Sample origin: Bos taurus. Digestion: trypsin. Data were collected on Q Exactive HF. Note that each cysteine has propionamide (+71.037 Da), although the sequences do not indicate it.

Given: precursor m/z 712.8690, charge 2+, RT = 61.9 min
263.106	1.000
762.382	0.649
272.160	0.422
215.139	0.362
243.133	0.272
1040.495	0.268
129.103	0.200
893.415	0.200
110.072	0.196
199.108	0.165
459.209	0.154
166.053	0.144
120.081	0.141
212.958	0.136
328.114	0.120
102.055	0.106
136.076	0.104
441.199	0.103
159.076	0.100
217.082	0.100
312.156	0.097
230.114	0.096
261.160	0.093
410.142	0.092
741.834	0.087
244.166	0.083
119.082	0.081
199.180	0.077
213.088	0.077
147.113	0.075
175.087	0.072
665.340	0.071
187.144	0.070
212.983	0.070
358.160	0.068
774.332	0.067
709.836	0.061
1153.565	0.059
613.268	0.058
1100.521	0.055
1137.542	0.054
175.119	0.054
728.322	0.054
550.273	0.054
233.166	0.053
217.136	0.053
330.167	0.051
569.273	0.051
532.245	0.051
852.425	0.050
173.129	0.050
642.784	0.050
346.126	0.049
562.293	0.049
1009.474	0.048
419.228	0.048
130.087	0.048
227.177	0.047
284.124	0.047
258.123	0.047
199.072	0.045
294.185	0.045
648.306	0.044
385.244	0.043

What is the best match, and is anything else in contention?
TGIIFMPGTTQMK - firm

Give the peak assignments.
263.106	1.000 [none]
762.382	0.649 [y(7)]
272.160	0.422 [b(3)]
215.139	0.362 [none]
243.133	0.272 [none]
1040.495	0.268 [y(9)]
129.103	0.200 [y(1)-H2O]
893.415	0.200 [y(8)]
110.072	0.196 [none]
199.108	0.165 [none]
459.209	0.154 [none]
166.053	0.144 [none]
120.081	0.141 [imm. F]
212.958	0.136 [none]
328.114	0.120 [none]
102.055	0.106 [none]
136.076	0.104 [none]
441.199	0.103 [none]
159.076	0.100 [b(2)]
217.082	0.100 [none]
312.156	0.097 [none]
230.114	0.096 [none]
261.160	0.093 [none]
410.142	0.092 [none]
741.834	0.087 [none]
244.166	0.083 [a(3)]
119.082	0.081 [none]
199.180	0.077 [none]
213.088	0.077 [none]
147.113	0.075 [y(1)]
175.087	0.072 [none]
665.340	0.071 [none]
187.144	0.070 [none]
212.983	0.070 [none]
358.160	0.068 [none]
774.332	0.067 [none]
709.836	0.061 [none]
1153.565	0.059 [y(10)]
613.268	0.058 [none]
1100.521	0.055 [none]
1137.542	0.054 [none]
175.119	0.054 [none]
728.322	0.054 [none]
550.273	0.054 [none]
233.166	0.053 [none]
217.136	0.053 [none]
330.167	0.051 [none]
569.273	0.051 [none]
532.245	0.051 [none]
852.425	0.050 [none]
173.129	0.050 [none]
642.784	0.050 [none]
346.126	0.049 [none]
562.293	0.049 [none]
1009.474	0.048 [none]
419.228	0.048 [none]
130.087	0.048 [y(1)-NH3]
227.177	0.047 [none]
284.124	0.047 [none]
258.123	0.047 [none]
199.072	0.045 [none]
294.185	0.045 [none]
648.306	0.044 [y(6)-NH3]
385.244	0.043 [b(4)]

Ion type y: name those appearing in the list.
y1, y7, y8, y9 and y10.